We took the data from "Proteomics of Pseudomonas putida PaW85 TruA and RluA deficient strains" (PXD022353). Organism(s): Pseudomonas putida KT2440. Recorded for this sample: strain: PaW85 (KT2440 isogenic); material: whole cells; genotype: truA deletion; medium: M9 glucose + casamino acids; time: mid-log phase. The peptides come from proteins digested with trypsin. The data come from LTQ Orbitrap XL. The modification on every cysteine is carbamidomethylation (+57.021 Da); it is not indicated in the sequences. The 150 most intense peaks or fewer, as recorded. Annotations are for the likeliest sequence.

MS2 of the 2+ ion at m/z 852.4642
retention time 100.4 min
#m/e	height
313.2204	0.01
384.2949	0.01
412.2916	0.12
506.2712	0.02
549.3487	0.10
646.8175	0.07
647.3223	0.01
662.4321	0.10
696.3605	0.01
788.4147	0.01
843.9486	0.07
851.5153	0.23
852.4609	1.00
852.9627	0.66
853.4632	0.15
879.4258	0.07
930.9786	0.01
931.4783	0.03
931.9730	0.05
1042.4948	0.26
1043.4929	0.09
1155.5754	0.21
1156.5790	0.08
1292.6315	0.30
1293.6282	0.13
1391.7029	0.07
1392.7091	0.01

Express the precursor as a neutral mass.
(m/z − 1.00728) × 2 = 1702.914 Da.

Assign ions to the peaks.
506.27 is y4+; 879.43 is y8+; 1042.49 is y9+ +Y; 1155.58 is y10+ +L; 1292.63 is y11+ +H; 646.82 is y11++; 1391.70 is y12+ +V; 696.36 is y12++; 788.41 is y14++ +AI; 313.22 is b3+ +KAI; 412.29 is b4+ +V; 549.35 is b5+ +H; 662.43 is b6+ +L; 384.29 is a4+; 843.95 is parent-NH3++; 852.46 is parent++; 647.32 is y11++ isotope; 852.96 is parent++ isotope; 853.46 is parent++ 2nd isotope; 1043.49 is y9+ isotope; 1156.58 is y10+ isotope; 1293.63 is y11+ isotope; 1392.71 is y12+ isotope

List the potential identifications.
KAIVHLYNATSPSFR (confident)